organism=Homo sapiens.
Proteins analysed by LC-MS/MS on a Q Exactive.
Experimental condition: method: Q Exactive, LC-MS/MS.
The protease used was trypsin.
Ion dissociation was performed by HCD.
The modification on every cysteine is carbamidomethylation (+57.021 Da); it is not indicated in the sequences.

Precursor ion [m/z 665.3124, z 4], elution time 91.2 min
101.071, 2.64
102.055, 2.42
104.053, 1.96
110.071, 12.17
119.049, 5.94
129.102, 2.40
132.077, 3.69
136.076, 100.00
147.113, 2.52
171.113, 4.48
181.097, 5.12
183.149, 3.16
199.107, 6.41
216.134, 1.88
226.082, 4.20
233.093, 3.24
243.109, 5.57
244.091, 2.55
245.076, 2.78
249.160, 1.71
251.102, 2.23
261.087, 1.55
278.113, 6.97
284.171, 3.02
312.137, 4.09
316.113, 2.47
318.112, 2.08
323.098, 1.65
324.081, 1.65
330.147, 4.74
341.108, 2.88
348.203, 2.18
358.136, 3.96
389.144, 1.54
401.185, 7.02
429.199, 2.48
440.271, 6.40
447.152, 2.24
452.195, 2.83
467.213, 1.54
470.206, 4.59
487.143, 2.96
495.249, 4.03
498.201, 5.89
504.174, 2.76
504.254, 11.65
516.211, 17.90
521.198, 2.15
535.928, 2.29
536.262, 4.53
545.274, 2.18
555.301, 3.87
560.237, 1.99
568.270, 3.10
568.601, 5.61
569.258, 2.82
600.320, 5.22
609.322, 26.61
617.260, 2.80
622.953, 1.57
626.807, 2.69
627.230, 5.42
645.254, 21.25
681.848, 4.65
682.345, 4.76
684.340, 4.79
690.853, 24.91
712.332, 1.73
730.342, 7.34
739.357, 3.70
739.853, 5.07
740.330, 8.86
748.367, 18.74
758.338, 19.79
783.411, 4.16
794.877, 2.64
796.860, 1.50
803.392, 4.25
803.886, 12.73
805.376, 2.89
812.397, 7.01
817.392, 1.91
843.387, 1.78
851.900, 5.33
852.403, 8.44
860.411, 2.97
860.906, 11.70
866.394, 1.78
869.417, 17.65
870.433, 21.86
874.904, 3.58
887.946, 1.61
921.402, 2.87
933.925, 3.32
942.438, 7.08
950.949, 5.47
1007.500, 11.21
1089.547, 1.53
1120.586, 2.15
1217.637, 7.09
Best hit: PTMADELYNQDYPIHSVEDRHK
Conf.: confident
Calculated mass: 2657.2180 Da; Share of listed intensity explained: 82%; Bond coverage: 20 of 21; Residues whose order the peaks leave open: P1-T2
Fragment matches: Q immonium = 101.071 | E immonium = 102.055 | M immonium = 104.053 | H immonium = 110.071 | y1-H2O = 129.102 | Y immonium = 136.076 | y1 = 147.113 | a2 = 171.113 | b2-H2O = 181.097 | b2 = 199.107 | int(TM) = 233.093 | int(NQ) = 243.109 | int(QD) = 244.091 | int(DE) = 245.076 | int(YN) = 278.113 | y2 = 284.171 | b3-H2O = 312.137 | int(ADE) = 316.113 | int(MAD) = 318.112 | b3 = 330.147 | int(PIH) = 348.203 | int(NQD) = 358.136 | b4 = 401.185 | int(ADEL) = 429.199 | y3 = 440.271 | int(MADE) = 447.152 | y8-H2O 2+ = 495.249 | b5-H2O = 498.201 | y8 2+ = 504.254 | b5 = 516.211 | int(YNQD) = 521.198 | y4 = 555.301 | y10-H2O 2+ = 600.320 | y10 2+ = 609.322 | a6 = 617.260 | b6 = 645.254 | y11-H2O 2+ = 681.848 | y11-NH3 2+ = 682.345 | y5 = 684.340 | y11 2+ = 690.853 | a7 = 730.342 | y12-H2O 2+ = 739.357 | y12-NH3 2+ = 739.853 | b7-H2O = 740.330 | y12 2+ = 748.367 | b7 = 758.338 | y6 = 783.411 | y13-H2O 2+ = 803.392 | y13-NH3 2+ = 803.886 | y13 2+ = 812.397 | y14-H2O 2+ = 860.411 | y14-NH3 2+ = 860.906 | y14 2+ = 869.417 | y7 = 870.433 | b8 = 921.402 | y15-NH3 2+ = 942.438 | y15 2+ = 950.949 | y8 = 1007.500 | y9 = 1120.586 | y10 = 1217.637